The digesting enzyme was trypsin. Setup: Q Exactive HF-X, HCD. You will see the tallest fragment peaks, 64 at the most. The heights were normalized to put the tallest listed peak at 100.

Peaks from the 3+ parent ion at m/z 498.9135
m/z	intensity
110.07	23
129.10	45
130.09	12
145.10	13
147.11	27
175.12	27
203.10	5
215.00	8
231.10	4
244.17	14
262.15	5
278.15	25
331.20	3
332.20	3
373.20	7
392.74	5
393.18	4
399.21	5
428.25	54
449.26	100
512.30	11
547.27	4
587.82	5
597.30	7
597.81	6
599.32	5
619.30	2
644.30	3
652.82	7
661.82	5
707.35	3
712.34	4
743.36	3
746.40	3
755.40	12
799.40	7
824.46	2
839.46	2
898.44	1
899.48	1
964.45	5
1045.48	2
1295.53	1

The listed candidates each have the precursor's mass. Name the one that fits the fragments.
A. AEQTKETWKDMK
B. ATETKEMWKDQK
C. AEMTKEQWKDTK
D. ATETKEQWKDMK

Result: D, ATETKEQWKDMK.

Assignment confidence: 99%
Peak assignments: 129.10 y1-H2O, 130.09 y1-NH3, 145.10 a2, 147.11 y1, 278.15 y2, 393.18 y3, 597.30 y9²⁺, 652.82 y10-H2O²⁺, 661.82 y10²⁺, 707.35 y5, 712.34 y11²⁺, 964.45 y7